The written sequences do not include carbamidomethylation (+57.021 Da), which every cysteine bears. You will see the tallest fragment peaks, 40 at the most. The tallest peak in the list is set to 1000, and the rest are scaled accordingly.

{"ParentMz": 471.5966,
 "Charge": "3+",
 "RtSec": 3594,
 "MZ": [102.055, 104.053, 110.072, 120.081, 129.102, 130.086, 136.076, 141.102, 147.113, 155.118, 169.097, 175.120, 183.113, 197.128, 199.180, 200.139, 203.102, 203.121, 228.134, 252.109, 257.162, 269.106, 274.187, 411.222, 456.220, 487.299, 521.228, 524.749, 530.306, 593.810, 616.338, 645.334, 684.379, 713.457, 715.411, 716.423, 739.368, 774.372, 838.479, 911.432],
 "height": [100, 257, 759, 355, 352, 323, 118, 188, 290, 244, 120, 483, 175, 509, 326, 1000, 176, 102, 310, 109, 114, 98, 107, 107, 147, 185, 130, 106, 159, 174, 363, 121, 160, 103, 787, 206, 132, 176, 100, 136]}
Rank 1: IIPATQEEDRLK, probability 0.60 or other, probability 0.40
Neutral mass: 1411.768 Da
Matched peaks: [(102.055, "imm E"), (129.102, "y1-H2O+"), (130.086, "y1-NH3+"), (147.113, "y1+"), (199.180, "a2+"), (200.139, "y3-NH3++"), (257.162, "y4-H2O++"), (593.810, "y10++")]

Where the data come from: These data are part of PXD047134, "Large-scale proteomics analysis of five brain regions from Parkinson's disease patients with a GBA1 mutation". Sample origin: Homo sapiens. The sample: material: brain tissue; clinical group: idiopathic Parkinson's disease. Digested with trypsin. The measurements used Q Exactive HF as the mass spectrometer and HCD for fragmentation.